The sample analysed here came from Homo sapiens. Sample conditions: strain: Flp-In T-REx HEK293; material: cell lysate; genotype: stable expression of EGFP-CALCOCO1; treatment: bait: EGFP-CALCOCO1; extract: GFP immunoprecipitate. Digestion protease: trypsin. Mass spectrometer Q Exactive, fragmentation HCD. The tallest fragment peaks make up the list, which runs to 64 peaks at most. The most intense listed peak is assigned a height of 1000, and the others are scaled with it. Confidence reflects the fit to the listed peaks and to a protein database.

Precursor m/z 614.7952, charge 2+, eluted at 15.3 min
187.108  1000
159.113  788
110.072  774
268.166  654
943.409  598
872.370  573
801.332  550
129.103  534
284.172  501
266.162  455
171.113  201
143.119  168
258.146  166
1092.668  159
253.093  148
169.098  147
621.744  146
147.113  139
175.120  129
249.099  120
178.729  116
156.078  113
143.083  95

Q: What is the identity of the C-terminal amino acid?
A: Lysine, written K.

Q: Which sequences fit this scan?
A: VSVAAGSEEDHK
Conf.: 99%

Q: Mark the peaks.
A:
| m/z | ion |
|---|---|
| 147.113 | y1 |
| 284.172 | y2 |
| 801.332 | y7 |
| 872.370 | y8 |
| 943.409 | y9 |
| 187.108 | b2 |
| 129.103 | y1-H2O |
| 266.162 | y2-H2O |
| 169.098 | b2-H2O |
| 268.166 | b3-H2O |
| 159.113 | a2 |
| 143.083 | int AA |
| 143.119 | int VA-CO |
| 171.113 | int VA |
| 253.093 | int DH |
| 258.146 | int SVA |
| 110.072 | imm. H |